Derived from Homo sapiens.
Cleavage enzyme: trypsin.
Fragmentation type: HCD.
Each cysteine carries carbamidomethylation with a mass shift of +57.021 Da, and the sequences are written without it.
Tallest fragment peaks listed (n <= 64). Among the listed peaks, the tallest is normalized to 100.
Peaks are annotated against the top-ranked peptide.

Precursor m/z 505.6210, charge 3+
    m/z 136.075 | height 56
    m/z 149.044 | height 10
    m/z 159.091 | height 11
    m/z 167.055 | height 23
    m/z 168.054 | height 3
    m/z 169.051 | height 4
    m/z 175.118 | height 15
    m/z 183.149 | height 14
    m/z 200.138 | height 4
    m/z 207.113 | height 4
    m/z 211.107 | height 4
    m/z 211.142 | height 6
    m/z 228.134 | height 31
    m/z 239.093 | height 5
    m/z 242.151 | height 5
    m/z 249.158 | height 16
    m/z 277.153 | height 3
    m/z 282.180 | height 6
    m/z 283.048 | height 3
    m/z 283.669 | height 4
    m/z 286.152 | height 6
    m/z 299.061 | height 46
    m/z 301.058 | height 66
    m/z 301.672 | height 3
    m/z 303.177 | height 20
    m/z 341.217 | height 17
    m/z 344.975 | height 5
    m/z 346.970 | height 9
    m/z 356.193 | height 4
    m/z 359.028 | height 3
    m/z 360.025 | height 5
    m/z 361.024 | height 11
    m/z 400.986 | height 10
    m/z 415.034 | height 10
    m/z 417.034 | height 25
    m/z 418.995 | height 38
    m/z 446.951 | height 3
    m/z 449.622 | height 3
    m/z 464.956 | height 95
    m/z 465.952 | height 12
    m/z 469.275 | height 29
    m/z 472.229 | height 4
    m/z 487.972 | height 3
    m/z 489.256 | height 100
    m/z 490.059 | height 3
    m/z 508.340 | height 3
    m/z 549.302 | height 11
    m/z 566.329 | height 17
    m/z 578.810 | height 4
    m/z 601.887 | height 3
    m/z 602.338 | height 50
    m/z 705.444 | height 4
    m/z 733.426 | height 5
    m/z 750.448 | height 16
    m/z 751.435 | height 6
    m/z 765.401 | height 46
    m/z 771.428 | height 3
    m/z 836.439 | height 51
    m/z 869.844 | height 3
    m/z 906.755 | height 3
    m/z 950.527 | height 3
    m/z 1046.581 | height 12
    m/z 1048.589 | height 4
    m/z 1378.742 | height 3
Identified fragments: 136.075 = immonium Y, 159.091 = immonium W, 175.118 = y1, 183.149 = int PL-CO, 200.138 = a2, 211.107 = b2-NH3, 211.142 = int PL, 228.134 = b2, 242.151 = int LQ, 249.158 = int YL-CO, 277.153 = int YL, 282.180 = int PLA, 286.152 = y2-NH3, 301.672 = y4++, 303.177 = y2, 341.217 = b3, 356.193 = int NLQ, 469.275 = b4, 472.229 = y3-NH3, 489.256 = y3, 549.302 = b5-NH3, 566.329 = b5, 602.338 = y4, 733.426 = b7-NH3, 750.448 = b7, 765.401 = y5, 836.439 = y6, 1046.581 = y8
Best hit: LNLQPLAYLWQR, 0.99
Modified residues: none
Calculated mass: 1513.8405 Da
Backbone bonds with an ion: 10 of 11
Taxon: Homo sapiens
Observed mass: 1513.841 Da
Residues whose order the peaks leave open: L1-N2